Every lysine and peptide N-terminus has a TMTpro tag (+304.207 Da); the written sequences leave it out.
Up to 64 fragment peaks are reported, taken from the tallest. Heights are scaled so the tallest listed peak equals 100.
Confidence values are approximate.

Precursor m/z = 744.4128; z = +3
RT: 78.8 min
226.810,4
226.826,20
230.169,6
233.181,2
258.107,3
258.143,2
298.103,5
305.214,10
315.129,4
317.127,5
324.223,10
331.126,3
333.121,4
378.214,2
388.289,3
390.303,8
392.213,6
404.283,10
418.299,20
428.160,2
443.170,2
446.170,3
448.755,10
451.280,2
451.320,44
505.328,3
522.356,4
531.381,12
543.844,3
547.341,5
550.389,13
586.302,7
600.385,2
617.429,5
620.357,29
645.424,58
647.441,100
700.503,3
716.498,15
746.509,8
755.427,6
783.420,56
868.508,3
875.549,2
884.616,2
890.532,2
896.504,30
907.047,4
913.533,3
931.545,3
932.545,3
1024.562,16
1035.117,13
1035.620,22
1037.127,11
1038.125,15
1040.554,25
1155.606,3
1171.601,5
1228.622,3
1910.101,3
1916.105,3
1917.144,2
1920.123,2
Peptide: VTDYLQM[+15.9949]GQEVPVK (confidence 99%)
Chemical formula: C87[13C]14H165N19[15N]4O30S | Mass error: +0.1 ppm | Matched intensity: 52% | Bonds covered: 13 of 13 | Order not shown by the fragments: none
Peak labels: 258.107 is int QE, 305.214 is intact tag, 315.129 is int GQE, 324.223 is y3++, 333.121 is int QM[+15.9949]G, 404.283 is b1+, 451.320 is y1+, 505.328 is b2+, 550.389 is y2+, 620.357 is b3+, 647.441 is y3+, 746.509 is y4+, 755.427 is a4+, 783.420 is b4+, 868.508 is a5+, 875.549 is y5+, 896.504 is b5+, 1024.562 is b6+, 1171.601 is b7+, 1228.622 is b8+

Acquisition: Cleavage enzyme: trypsin. Instrument = Orbitrap Fusion Lumos.